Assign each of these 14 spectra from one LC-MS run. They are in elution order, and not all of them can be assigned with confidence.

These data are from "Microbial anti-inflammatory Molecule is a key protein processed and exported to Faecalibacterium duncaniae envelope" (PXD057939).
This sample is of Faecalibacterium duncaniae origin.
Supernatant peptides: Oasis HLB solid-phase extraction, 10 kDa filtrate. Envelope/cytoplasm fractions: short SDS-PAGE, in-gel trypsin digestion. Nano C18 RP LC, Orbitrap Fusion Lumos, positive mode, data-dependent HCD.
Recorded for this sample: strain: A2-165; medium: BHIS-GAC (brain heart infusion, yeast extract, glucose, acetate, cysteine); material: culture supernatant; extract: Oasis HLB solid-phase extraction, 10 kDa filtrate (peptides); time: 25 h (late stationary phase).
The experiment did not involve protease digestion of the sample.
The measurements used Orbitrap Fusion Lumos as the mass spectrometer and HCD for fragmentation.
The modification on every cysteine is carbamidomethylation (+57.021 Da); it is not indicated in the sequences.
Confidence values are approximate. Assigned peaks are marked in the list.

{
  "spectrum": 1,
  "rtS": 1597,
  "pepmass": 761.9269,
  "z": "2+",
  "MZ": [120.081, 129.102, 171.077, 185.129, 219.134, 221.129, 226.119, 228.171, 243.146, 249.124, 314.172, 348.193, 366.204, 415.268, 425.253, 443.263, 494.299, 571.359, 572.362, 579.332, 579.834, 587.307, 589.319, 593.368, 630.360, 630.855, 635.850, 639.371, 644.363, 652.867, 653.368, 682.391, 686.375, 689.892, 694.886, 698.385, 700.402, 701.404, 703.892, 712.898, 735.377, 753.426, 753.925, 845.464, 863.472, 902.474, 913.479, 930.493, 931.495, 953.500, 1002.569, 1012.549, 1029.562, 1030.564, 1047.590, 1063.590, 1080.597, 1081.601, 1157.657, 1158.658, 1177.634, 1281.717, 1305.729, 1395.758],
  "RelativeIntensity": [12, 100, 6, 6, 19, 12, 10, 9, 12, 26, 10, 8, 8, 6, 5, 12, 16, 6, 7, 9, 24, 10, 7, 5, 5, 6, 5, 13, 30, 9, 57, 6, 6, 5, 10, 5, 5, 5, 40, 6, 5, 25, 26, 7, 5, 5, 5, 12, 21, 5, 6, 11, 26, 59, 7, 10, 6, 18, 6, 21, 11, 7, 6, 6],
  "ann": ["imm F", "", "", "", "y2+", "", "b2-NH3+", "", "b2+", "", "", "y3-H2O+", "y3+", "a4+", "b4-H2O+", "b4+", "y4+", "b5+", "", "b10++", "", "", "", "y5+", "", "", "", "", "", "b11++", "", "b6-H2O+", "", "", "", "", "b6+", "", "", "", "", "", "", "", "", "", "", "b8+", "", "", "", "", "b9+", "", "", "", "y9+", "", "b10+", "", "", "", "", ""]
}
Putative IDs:
1. KNTVKETEVKFTV [99%]
Explained intensity: 23%

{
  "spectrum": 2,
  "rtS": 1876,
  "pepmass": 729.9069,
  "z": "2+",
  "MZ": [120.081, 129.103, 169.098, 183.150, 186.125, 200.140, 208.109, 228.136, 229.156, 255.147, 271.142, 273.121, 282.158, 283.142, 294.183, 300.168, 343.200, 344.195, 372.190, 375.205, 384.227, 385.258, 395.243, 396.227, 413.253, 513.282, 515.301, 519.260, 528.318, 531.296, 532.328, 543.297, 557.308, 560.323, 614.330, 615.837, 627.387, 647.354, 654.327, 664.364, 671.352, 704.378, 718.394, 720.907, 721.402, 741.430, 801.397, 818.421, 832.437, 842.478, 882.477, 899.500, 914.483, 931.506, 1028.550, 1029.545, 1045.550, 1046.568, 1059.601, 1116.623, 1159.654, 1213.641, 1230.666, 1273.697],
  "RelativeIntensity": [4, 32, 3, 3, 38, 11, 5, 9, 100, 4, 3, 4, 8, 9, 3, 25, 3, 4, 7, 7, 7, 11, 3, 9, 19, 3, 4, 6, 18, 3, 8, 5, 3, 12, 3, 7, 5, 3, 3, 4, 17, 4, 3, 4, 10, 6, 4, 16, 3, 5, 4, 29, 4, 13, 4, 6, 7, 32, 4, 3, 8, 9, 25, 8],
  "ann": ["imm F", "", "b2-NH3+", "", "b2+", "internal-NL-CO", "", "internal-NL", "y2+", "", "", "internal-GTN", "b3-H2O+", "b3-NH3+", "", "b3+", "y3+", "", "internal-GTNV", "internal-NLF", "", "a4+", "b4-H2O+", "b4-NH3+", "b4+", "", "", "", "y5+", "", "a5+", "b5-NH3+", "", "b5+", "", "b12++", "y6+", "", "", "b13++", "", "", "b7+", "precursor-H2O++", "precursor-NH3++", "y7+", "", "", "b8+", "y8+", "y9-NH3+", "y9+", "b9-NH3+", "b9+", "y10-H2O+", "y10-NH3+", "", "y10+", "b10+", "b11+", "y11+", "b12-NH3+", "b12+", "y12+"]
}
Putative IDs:
1. GKNLFGTNVKGNPI [99%]
Explained intensity: 79%

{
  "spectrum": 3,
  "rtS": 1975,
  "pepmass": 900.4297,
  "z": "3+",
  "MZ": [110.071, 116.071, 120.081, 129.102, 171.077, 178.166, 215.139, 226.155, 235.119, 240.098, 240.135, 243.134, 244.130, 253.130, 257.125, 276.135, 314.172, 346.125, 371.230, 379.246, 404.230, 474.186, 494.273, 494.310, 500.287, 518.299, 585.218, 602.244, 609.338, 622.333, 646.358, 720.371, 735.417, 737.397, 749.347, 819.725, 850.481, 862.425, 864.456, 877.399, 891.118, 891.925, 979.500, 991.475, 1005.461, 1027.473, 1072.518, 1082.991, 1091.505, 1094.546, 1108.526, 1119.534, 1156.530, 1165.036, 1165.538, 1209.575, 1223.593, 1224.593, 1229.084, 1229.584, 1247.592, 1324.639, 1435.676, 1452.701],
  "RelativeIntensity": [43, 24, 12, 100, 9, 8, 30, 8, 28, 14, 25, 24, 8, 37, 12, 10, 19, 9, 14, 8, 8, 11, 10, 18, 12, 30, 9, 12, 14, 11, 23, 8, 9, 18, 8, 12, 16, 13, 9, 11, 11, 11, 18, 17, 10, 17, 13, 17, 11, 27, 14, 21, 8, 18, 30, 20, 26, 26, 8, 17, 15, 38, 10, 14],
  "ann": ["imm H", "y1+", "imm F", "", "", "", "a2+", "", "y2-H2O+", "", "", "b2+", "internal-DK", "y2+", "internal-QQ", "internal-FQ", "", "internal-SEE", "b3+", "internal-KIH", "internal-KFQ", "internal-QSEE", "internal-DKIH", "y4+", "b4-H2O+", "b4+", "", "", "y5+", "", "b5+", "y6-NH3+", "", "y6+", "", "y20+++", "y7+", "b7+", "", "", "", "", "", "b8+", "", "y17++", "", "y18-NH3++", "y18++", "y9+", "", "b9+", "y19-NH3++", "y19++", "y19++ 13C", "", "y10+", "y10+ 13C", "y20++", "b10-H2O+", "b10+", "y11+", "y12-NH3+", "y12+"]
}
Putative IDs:
1. IEKFQSEEQQQTEDELQDKIHP [99%]
Explained intensity: 69%

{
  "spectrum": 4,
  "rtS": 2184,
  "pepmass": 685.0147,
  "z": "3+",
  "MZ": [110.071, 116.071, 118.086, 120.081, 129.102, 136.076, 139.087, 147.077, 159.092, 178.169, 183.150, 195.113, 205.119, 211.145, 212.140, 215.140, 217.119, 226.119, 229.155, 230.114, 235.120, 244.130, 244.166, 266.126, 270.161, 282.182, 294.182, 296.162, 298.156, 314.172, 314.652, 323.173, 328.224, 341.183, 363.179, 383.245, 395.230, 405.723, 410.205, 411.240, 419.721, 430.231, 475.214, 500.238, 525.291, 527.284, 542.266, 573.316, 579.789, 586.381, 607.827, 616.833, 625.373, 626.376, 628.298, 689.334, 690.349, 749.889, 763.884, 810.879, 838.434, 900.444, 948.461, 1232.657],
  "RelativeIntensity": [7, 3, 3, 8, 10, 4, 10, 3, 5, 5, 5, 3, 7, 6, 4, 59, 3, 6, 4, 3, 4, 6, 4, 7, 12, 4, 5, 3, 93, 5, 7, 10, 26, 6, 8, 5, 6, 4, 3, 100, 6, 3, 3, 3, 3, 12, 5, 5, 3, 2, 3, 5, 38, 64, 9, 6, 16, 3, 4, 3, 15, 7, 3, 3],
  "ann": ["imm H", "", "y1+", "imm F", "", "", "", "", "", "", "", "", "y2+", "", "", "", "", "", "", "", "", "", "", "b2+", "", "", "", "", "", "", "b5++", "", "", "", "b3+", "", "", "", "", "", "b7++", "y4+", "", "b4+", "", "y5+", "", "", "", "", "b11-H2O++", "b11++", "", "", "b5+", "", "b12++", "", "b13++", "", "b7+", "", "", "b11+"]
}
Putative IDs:
1. HQPHQPLPPTVM[Oxidation]FPPQSV [99%]
Explained intensity: 18%

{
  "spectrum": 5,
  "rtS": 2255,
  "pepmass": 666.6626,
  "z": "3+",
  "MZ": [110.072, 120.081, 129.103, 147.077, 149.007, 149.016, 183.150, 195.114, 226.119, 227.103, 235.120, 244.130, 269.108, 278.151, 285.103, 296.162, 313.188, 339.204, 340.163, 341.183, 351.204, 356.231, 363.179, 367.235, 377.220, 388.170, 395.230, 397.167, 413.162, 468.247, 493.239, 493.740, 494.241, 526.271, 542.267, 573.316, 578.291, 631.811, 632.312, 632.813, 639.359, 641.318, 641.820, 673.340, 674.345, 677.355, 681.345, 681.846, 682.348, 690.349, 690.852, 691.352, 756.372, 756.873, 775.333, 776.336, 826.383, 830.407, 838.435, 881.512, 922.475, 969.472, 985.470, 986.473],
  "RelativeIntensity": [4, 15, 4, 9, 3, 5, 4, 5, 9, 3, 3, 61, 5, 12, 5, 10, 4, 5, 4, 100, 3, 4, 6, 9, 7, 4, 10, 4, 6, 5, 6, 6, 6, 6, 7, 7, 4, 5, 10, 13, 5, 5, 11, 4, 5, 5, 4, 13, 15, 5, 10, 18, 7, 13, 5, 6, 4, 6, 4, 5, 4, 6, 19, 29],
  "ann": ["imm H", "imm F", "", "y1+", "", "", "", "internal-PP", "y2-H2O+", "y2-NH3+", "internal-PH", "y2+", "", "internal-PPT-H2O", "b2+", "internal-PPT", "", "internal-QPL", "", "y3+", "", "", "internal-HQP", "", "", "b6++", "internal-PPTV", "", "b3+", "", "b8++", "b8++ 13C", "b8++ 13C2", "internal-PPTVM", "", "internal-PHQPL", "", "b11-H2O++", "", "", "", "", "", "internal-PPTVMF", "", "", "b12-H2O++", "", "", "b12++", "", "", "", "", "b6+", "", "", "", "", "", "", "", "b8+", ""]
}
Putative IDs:
1. M[Oxidation]HQPHQPLPPTVMFPPQ [95%]
Explained intensity: 56%

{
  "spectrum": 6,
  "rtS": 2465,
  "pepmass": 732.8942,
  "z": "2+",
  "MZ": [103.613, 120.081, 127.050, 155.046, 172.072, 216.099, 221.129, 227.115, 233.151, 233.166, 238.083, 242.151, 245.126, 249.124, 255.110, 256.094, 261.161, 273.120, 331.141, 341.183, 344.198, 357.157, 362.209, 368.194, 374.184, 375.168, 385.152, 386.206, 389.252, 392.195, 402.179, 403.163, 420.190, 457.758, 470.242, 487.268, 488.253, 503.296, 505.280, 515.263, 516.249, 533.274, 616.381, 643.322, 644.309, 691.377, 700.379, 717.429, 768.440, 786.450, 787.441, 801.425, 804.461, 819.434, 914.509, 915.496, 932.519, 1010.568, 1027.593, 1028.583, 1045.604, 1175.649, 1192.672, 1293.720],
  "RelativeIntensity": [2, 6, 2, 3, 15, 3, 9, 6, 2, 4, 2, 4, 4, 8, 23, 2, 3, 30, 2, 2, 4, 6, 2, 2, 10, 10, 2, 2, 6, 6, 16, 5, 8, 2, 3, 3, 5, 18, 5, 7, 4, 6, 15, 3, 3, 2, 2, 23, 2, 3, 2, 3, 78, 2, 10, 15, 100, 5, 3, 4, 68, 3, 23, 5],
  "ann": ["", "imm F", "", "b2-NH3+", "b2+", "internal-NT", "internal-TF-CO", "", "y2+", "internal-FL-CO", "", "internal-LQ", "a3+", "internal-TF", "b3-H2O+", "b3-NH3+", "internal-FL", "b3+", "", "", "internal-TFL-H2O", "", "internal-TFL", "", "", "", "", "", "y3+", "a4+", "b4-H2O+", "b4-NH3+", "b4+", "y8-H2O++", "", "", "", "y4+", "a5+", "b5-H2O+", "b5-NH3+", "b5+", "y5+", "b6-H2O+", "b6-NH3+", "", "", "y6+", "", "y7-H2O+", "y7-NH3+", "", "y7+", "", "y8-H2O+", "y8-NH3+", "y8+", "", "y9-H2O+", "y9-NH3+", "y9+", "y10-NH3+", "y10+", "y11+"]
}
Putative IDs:
1. GNTFLQSTINRTI [99%]
Explained intensity: 88%

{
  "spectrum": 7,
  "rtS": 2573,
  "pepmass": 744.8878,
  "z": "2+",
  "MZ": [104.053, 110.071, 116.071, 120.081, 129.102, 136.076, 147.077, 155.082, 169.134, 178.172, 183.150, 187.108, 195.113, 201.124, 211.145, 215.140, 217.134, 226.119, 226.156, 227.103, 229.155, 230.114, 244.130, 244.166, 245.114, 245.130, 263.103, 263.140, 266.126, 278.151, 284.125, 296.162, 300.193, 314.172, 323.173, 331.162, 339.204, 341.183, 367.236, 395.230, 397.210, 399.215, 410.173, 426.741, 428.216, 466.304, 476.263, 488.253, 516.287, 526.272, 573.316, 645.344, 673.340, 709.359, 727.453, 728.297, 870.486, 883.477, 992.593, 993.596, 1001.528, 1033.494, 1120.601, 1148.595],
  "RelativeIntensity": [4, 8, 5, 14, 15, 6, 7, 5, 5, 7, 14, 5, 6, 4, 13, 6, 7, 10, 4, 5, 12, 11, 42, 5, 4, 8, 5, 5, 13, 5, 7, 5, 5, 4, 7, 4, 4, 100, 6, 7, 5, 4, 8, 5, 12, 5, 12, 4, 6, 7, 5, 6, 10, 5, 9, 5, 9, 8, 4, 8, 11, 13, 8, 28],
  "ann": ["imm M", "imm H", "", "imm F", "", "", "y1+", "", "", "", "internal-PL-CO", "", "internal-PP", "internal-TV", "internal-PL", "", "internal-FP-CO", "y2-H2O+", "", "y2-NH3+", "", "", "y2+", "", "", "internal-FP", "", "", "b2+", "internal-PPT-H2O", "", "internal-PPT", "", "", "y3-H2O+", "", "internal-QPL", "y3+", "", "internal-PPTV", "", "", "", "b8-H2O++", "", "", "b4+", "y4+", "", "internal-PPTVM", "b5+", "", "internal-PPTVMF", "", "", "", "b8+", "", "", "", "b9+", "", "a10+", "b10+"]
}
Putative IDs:
1. HQPLPPTVMFPPQ [99%]
Explained intensity: 63%

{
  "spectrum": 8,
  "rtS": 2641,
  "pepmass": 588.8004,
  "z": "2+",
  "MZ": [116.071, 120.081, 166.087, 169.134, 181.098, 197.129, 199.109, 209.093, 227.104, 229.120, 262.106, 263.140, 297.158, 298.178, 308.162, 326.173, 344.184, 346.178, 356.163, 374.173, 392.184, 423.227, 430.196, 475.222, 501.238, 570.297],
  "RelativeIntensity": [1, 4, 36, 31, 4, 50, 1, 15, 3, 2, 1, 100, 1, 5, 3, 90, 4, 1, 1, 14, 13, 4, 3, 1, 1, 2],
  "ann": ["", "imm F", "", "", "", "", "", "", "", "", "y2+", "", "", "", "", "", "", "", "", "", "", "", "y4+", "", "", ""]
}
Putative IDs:
1. FGTIGIGTPAQD [60%]

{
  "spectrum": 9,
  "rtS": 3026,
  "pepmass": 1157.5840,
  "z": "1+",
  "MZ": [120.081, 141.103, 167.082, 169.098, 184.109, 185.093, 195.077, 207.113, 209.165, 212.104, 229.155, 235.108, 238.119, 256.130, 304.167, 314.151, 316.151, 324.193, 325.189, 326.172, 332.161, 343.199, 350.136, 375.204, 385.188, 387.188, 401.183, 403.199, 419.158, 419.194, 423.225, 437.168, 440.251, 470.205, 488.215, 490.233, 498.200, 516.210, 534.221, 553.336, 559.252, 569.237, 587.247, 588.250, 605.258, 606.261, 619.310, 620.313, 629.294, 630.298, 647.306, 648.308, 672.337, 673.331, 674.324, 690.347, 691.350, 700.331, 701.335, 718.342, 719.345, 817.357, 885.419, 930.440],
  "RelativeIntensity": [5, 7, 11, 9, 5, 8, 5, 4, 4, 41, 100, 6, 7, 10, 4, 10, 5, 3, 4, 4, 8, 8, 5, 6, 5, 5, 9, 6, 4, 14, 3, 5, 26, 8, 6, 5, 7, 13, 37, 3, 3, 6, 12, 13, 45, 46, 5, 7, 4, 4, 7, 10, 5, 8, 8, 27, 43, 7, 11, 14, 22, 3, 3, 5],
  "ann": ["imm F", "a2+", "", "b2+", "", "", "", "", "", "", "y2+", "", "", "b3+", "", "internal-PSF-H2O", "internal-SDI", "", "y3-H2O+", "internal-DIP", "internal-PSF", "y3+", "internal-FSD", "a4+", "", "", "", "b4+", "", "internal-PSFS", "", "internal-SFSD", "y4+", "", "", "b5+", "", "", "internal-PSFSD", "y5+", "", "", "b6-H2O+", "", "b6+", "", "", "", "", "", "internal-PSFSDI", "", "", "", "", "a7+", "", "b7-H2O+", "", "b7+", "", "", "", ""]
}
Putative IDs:
1. APSFSDIPNPI [99%]
Explained intensity: 52%

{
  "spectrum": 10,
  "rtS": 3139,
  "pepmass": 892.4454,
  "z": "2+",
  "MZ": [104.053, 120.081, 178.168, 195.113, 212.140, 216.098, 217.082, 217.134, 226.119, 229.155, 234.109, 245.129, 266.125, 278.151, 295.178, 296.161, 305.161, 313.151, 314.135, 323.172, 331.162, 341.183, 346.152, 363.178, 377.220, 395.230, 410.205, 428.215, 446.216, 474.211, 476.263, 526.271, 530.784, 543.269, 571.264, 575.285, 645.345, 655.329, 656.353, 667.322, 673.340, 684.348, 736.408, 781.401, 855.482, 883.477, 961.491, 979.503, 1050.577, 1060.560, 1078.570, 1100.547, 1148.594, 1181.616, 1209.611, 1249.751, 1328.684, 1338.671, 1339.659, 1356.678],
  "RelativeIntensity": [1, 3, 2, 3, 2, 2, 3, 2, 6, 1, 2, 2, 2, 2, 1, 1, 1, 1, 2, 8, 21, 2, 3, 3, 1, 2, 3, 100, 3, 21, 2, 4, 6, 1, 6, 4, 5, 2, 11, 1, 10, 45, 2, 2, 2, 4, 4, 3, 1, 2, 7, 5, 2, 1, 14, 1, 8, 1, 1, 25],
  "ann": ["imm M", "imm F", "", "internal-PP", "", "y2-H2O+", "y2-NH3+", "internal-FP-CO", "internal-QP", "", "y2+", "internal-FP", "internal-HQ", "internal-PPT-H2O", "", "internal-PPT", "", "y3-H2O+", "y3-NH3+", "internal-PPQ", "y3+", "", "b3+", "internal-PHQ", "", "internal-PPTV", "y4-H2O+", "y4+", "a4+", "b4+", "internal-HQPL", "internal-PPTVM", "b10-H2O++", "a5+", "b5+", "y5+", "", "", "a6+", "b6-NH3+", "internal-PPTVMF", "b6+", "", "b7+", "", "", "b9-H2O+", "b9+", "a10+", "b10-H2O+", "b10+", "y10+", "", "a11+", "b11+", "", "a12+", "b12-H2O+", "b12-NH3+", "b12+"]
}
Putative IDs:
1. [Gln->pyro-Glu]-QPHQPLPPTVMFPPQS [99%]
Explained intensity: 93%

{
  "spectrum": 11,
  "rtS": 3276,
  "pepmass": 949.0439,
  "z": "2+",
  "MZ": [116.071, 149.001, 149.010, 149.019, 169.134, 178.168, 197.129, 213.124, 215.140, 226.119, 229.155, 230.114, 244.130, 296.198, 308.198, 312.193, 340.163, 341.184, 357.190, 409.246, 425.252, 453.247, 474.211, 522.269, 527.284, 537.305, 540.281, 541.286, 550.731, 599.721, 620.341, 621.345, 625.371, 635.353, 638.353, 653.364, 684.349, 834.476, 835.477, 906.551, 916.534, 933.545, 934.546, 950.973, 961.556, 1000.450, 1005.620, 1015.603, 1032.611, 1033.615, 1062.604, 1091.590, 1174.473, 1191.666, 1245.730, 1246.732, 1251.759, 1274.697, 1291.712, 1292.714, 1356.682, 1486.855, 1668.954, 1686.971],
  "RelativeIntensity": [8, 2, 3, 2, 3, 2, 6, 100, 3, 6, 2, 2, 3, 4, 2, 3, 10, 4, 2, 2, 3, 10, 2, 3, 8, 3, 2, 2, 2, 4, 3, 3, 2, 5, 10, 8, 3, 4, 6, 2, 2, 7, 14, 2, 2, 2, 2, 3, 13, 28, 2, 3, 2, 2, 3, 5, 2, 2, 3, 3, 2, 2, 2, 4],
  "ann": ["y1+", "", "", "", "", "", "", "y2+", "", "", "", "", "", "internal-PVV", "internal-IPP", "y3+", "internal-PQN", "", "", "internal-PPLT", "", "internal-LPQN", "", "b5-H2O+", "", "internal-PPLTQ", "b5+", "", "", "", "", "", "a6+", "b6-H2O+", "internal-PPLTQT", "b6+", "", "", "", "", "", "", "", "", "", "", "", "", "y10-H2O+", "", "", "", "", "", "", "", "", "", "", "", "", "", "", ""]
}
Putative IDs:
1. SLPQNIPPLTQTPVVVPP [90%]
Explained intensity: 51%

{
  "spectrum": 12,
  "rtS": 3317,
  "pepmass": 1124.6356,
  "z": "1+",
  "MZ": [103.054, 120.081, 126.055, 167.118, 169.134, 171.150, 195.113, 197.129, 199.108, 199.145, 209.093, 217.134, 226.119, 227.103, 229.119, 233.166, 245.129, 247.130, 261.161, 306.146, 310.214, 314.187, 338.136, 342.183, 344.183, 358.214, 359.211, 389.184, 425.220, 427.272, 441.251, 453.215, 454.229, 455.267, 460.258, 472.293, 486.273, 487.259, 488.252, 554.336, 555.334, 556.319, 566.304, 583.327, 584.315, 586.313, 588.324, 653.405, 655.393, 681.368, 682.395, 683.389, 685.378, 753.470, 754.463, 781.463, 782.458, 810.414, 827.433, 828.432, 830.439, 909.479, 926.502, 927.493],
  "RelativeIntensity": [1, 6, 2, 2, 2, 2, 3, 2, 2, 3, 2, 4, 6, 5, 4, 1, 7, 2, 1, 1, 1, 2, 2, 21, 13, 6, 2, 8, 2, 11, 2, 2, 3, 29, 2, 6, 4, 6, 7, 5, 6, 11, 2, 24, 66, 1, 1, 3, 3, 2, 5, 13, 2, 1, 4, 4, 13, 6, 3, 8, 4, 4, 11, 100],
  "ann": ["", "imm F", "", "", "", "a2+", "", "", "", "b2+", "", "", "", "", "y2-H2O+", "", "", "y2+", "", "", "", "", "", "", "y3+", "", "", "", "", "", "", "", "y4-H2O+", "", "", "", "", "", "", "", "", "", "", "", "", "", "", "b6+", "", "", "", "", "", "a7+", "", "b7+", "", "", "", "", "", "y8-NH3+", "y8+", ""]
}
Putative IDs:
1. VVPPFLQPEV [90%]
Explained intensity: 11%

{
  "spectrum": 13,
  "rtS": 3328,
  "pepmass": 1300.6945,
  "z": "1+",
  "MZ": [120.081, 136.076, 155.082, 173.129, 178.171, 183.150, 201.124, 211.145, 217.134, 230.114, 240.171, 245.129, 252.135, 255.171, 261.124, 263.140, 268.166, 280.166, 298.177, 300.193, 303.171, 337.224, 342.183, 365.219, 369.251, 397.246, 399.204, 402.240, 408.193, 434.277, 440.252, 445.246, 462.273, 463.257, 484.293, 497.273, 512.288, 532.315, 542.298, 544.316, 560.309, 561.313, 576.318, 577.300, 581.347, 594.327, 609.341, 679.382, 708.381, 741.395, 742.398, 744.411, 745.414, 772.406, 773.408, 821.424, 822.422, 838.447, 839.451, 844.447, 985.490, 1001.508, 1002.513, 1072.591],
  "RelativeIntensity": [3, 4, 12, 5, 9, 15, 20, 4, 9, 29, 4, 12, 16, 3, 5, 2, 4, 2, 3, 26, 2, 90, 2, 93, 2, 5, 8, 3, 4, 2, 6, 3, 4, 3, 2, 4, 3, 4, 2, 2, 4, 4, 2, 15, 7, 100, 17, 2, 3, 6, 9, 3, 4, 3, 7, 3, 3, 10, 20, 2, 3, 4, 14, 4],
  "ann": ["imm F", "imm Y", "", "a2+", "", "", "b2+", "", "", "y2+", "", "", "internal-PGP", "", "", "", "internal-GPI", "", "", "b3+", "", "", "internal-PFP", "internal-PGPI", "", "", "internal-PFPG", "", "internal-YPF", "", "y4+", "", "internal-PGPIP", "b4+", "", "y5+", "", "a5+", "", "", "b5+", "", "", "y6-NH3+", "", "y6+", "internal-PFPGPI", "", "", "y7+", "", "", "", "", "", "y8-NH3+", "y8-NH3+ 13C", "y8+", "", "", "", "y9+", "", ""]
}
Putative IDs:
1. SLVYPFPGPIPN [99%]
Explained intensity: 58%

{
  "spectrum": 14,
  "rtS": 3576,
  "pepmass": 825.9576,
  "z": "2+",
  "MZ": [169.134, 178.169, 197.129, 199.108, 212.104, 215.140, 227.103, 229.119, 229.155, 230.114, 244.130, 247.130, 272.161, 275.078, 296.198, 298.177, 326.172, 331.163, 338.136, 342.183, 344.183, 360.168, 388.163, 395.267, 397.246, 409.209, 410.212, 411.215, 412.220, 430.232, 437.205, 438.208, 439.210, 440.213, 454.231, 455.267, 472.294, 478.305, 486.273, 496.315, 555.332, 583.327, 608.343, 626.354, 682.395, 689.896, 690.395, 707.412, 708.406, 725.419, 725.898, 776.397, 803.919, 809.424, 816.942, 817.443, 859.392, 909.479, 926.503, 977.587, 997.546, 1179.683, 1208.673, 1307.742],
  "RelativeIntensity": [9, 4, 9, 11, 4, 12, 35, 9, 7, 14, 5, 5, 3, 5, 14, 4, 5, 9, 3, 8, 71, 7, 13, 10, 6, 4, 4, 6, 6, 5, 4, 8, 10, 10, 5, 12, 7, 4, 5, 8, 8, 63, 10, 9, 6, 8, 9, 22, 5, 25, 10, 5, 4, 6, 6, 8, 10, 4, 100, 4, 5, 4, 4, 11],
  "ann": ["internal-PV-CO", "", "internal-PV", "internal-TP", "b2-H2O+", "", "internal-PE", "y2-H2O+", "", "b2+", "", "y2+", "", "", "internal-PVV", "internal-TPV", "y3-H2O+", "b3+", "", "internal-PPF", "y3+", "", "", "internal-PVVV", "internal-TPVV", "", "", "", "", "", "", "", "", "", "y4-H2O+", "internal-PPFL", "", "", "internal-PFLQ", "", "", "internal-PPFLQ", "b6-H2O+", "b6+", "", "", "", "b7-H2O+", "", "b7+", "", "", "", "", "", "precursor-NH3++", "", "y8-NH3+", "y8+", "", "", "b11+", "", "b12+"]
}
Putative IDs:
1. TQTPVVVPPFLQPEV [98%]
Explained intensity: 69%